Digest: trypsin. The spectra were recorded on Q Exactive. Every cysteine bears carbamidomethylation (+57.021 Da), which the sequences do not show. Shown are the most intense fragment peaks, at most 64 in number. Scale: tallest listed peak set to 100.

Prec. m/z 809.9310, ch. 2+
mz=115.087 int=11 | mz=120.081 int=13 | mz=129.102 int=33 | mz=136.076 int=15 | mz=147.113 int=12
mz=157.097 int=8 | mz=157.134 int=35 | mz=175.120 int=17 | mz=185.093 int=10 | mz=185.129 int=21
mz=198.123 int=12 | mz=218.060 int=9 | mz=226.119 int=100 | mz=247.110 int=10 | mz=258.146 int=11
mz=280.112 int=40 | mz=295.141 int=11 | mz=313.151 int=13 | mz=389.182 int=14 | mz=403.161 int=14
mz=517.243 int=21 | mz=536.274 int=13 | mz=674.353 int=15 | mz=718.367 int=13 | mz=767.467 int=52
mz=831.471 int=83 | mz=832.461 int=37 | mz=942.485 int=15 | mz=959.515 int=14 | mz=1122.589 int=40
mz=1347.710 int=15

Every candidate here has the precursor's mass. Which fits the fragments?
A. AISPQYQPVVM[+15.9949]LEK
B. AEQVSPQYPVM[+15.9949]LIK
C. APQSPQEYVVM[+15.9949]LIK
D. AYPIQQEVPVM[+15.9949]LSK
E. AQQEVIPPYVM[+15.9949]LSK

Option A: AISPQYQPVVM[+15.9949]LEK. A count of matched b and y ions gives 8 for A, 1 for B, 1 for C, 1 for D and 1 for E.

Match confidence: very strong
Annotation: 129.102 y1-H2O, 136.076 Y immonium, 147.113 y1, 157.134 a2, 185.129 b2, 258.146 y2-H2O, 295.141 int(SPQ-H2O), 313.151 int(SPQ), 389.182 int(PQY), 517.243 int(PQYQ), 536.274 y4, 674.353 y11²⁺, 767.467 y7-CH4SO, 831.471 y7, 959.515 y8, 1122.589 y9, 1347.710 y11